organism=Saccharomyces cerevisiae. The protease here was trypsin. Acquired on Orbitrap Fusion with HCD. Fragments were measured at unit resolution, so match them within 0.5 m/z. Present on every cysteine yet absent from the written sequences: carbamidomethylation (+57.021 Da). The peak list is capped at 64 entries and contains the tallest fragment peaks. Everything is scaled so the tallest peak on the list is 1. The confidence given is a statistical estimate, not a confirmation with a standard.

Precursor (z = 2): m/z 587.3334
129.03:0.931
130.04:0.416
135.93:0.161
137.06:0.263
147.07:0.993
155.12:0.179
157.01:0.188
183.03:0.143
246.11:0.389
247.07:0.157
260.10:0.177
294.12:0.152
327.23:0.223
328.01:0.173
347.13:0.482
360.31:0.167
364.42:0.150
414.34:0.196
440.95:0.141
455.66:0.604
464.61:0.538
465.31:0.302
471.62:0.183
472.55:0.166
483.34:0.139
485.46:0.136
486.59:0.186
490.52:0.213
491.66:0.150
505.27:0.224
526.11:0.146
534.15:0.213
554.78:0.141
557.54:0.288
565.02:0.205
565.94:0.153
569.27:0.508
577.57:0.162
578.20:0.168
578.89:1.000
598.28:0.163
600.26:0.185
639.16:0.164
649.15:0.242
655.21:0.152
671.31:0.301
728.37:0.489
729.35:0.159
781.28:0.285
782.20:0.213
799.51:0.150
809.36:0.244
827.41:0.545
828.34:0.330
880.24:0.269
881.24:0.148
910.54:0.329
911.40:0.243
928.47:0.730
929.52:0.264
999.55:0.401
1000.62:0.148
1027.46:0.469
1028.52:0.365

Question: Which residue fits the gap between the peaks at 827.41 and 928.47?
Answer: For a gap of 101.06, the match is threonine (T), with residue mass 101.05.

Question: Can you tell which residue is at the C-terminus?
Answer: K = lysine.

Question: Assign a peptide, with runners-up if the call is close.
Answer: RISGGEAGVTVK 0.99

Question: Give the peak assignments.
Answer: 147.07 is y1, 129.03 is a1, 928.47 is b10, 827.41 is b9, 728.37 is b8, 347.13 is y3, 1027.46 is b11, 246.11 is y2, 1028.52 is b11 isotope, 828.34 is b9 isotope, 671.31 is b7, 929.52 is b10 isotope, 809.36 is b9-H2O, 414.34 is b4 or b9²⁺, 600.26 is b6, 578.20 is p-H2O²⁺, 729.35 is b8 isotope